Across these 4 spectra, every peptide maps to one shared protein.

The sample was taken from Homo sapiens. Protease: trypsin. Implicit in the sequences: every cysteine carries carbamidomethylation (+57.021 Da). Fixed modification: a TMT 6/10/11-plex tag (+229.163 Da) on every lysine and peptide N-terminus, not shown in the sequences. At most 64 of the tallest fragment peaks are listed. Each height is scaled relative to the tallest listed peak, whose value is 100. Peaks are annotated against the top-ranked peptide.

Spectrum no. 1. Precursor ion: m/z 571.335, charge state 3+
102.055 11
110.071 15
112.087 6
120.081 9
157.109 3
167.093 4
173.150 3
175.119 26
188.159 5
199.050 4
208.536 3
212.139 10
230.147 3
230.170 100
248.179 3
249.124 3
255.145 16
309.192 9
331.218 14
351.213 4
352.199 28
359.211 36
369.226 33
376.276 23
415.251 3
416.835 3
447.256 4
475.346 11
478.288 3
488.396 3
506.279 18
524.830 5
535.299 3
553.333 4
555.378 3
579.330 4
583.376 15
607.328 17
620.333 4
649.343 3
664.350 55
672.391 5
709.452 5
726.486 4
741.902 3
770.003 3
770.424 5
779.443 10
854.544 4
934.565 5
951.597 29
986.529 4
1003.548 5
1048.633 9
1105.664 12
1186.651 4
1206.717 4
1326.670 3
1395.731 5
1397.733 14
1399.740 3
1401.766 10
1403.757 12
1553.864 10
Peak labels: 102.06 E immonium, 112.09 R-NH3 immonium, 120.08 F immonium, 157.11 y1-H2O, 175.12 y1, 230.17 whole tag, 249.12 internal FT, 255.15 y2-NH3, 331.22 a1, 351.21 y3-H2O, 352.20 y3-NH3, 359.21 b1, 369.23 y3, 478.29 a2, 506.28 b2, 524.83 y7 2+, 553.33 y8 2+, 579.33 a3, 583.38 internal PQK, 607.33 b3, 664.35 b4, 672.39 b8 2+, 709.45 y4-NH3, 726.49 y4, 854.54 y5, 934.57 y6-NH3, 951.60 y6, 986.53 b7, 1048.63 y7, 1105.66 y8, 1206.72 y9
Proposed sequence: EFTGPPQKPPR
Estimated probability: 99%

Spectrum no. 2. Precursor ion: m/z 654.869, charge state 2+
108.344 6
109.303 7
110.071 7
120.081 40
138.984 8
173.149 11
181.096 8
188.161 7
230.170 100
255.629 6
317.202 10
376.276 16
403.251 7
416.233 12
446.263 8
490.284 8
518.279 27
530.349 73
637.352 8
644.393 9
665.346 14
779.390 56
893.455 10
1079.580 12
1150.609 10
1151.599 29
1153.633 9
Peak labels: 120.08 F immonium, 230.17 whole tag, 317.20 b1, 376.28 y1, 403.25 a2, 490.28 a3, 518.28 b3, 530.35 y3, 637.35 a4, 644.39 y4, 665.35 b4, 779.39 b5
Proposed sequence: SNSFNPGK
Estimated probability: 99%

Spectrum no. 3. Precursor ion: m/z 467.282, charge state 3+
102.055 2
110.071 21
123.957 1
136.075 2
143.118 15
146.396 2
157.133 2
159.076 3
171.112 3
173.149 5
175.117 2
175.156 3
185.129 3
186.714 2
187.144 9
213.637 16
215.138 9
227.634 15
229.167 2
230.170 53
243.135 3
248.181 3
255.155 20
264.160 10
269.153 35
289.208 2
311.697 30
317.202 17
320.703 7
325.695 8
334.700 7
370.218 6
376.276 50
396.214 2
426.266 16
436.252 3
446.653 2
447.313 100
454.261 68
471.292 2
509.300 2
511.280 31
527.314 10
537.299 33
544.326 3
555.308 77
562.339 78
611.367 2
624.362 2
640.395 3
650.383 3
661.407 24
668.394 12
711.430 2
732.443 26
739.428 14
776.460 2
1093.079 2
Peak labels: 110.07 H immonium, 143.12 internal AV-CO, 157.13 internal LA-CO, 171.11 internal AV, 185.13 internal LA, 187.14 internal TL-CO, 215.14 internal TL, 227.63 b2 2+, 230.17 whole tag, 269.15 b3-H2O 2+, 289.21 a1, 317.20 b1, 325.70 b4-H2O 2+, 334.70 b4 2+, 370.22 b5 2+, 376.28 y1, 426.27 a2, 436.25 b2-H2O, 447.31 y2, 454.26 b2, 527.31 a3, 537.30 b3-H2O, 544.33 y3-H2O, 555.31 b3, 562.34 y3, 640.40 a4, 650.38 b4-H2O, 661.41 y4, 668.39 b4, 711.43 a5, 732.44 y5, 739.43 b5
Proposed sequence: SHTLAVDAK
Estimated probability: 99%

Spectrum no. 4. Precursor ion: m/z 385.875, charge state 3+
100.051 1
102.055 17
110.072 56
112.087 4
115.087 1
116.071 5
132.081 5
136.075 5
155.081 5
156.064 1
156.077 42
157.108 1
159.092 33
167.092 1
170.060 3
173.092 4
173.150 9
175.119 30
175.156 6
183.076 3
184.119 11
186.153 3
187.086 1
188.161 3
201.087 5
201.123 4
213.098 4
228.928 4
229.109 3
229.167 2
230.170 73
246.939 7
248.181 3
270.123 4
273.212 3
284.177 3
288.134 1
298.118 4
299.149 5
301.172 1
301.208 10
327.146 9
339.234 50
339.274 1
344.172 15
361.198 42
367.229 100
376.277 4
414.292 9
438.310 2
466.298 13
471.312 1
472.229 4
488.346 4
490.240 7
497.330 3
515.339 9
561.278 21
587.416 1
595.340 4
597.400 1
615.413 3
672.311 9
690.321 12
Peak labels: 102.06 E immonium, 110.07 H immonium, 112.09 R-NH3 immonium, 157.11 y1-H2O, 159.09 W immonium, 173.09 internal EA-CO, 175.12 y1, 183.08 internal EA-H2O, 184.12 b1 2+, 201.09 internal EA, 230.17 whole tag, 339.23 a1, 344.17 y2-NH3, 361.20 y2, 367.23 b1, 466.30 b2, 472.23 y3-H2O, 490.24 y3, 561.28 y4, 595.34 b3, 672.31 y5-H2O, 690.32 y5
Proposed sequence: HVEAEWR
Estimated probability: 99%

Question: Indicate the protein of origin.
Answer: Protein-tyrosine kinase 2-beta (PTK2B, Q14289).

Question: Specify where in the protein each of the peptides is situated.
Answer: SNSFNPGK (47-54), HVEAEWR (122-128), EFTGPPQKPPR (851-861), SHTLAVDAK (980-988).

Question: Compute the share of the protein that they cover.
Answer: Coverage by residue: 35 of 1009 (3%).